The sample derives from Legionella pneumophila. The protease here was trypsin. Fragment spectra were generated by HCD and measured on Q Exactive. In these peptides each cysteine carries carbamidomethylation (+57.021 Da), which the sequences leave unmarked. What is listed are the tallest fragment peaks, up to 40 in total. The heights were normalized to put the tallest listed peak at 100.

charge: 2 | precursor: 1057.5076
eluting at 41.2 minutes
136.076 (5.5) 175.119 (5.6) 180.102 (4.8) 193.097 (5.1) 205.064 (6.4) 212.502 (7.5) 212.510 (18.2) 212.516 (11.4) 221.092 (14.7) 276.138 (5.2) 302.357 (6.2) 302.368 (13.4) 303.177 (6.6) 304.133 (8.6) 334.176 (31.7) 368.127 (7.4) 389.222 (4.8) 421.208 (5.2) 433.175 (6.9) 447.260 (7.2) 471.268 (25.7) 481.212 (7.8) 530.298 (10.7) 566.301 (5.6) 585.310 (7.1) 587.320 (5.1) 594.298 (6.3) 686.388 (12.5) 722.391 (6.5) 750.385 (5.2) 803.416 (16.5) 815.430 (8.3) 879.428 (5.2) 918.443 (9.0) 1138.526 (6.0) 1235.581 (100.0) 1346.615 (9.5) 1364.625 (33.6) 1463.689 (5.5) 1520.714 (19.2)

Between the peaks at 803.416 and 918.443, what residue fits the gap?
A gap of 115.027 fits aspartate (D), residue mass 115.027.

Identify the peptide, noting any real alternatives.
* GYLLM[Oxidation]GVEPGYDFANPAGAR: 0.99

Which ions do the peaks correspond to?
[(1235.581, "y12"), (1364.625, "y13"), (334.176, "b3"), (471.268, "y5"), (1520.714, "y15"), (803.416, "y8"), (221.092, "b2"), (686.388, "b7-CH4SO"), (530.298, "b5-CH4SO"), (1346.615, "y13-H2O"), (918.443, "y9"), (304.133, "internal M[Oxidation]GV"), (815.430, "b8-CH4SO"), (447.260, "b4"), (585.310, "y6"), (433.175, "internal M[Oxidation]GVE"), (303.177, "y3"), (722.391, "a7"), (205.064, "internal M[Oxidation]G"), (594.298, "b5"), (1138.526, "y11"), (175.119, "y1"), (566.301, "a5"), (136.076, "imm(Y)"), (1463.689, "y14"), (750.385, "b7"), (879.428, "b8"), (193.097, "a2"), (587.320, "b6-CH4SO")]